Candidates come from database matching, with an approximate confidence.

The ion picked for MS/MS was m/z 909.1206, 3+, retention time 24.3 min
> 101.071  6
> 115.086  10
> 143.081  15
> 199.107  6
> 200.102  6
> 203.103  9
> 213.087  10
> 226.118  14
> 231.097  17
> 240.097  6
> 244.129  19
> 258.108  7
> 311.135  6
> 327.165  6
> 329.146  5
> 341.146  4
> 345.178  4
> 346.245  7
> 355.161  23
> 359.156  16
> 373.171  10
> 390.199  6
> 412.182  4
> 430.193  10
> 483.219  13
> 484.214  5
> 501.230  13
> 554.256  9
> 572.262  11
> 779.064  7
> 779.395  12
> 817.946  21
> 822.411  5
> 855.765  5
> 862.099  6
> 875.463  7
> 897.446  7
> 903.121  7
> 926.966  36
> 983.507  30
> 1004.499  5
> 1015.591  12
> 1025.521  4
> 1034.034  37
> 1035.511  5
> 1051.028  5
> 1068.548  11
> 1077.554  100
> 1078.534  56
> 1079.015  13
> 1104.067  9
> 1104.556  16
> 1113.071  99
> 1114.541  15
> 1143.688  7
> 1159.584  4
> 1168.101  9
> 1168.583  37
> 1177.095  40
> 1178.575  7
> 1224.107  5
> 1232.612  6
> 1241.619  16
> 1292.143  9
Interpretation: AATEQASTICDYAQEKGEVIRDKAK - near certain, 99%
Theoretical neutral mass: 2724.3389 Da
Mass error: +0.4 ppm
Bond coverage: 13 of 24
From protein: DUF883 domain-containing protein (Amuc_0162, B2ULW2)
Protein positions: 49-73
Order not fixed by the main ion series: Y12-E15, G17-D22, K23-K25
Fragment ions:
101.071 → immonium Q
115.086 → a2
143.081 → b2
200.102 → int. QA
203.103 → int. TE-CO
213.087 → int. TE-H2O
226.118 → b3-H2O
231.097 → int. TE
240.097 → int. EQ-H2O
244.129 → b3
258.108 → int. EQ
311.135 → int. EQA-H2O
329.146 → int. EQA
341.146 → int. TEQ-H2O
345.178 → a4
346.245 → y3
355.161 → b4-H2O
359.156 → int. TEQ
373.171 → b4
430.193 → int. ATEQ
483.219 → b5-H2O
501.230 → b5
554.256 → b6-H2O
572.262 → b6
817.946 → y14 2+
875.463 → y15 2+
903.121 → p-H2O 3+
926.966 → y16 2+
983.507 → y17 2+
1015.591 → y9
1025.521 → y18-NH3 2+
1034.034 → y18 2+
1068.548 → y19-H2O 2+
1077.554 → y19 2+
1104.067 → y20-H2O 2+
1104.556 → y20-NH3 2+
1113.071 → y20 2+
1143.688 → y10
1168.101 → y21-H2O 2+
1168.583 → y21-NH3 2+
1177.095 → y21 2+
1232.612 → y22-H2O 2+
1241.619 → y22 2+
1292.143 → y23 2+

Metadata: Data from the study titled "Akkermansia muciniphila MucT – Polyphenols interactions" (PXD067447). Origin (species): Akkermansia muciniphila ATCC BAA-835. Experimental condition: strain: MucT (ATCC BAA-835); material: cells; medium: basal medium; treatment: vehicle control; time: 21 h. Digested with trypsin. MS instrument: Orbitrap Exploris 480 | fragmentation: HCD.